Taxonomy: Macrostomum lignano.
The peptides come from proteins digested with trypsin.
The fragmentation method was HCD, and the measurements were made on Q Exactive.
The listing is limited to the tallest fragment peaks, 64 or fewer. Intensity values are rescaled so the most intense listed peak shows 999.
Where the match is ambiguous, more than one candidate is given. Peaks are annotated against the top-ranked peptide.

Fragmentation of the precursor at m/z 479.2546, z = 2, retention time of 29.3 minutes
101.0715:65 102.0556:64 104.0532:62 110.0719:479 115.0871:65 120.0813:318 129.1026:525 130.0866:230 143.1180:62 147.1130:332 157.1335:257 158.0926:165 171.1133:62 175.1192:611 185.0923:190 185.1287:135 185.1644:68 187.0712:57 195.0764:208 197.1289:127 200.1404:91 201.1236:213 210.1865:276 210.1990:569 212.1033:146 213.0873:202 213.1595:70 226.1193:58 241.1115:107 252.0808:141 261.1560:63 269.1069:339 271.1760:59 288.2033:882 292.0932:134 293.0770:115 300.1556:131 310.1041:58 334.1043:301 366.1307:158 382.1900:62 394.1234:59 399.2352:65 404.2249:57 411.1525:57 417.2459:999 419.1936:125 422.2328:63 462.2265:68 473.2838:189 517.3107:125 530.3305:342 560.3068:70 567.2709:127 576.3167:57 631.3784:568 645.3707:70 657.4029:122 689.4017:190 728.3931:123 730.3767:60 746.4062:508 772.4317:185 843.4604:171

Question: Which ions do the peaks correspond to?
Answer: 175.1192 [y1], 288.2033 [y2], 417.2459 [y3], 530.3305 [y4], 631.3784 [y5], 746.4062 [y6], 843.4604 [y7], 422.2328 [y7(2+)], 212.1033 [b2], 158.0926 [y1-NH3], 271.1760 [y2-NH3], 399.2352 [y3-H2O], 728.3931 [y6-H2O], 195.0764 [b2-NH3], 310.1041 [b3-NH3], 411.1525 [b4-NH3], 102.0556 [imm. E]

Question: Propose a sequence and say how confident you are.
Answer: NPDTIELR, near certain

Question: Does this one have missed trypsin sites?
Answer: It has none.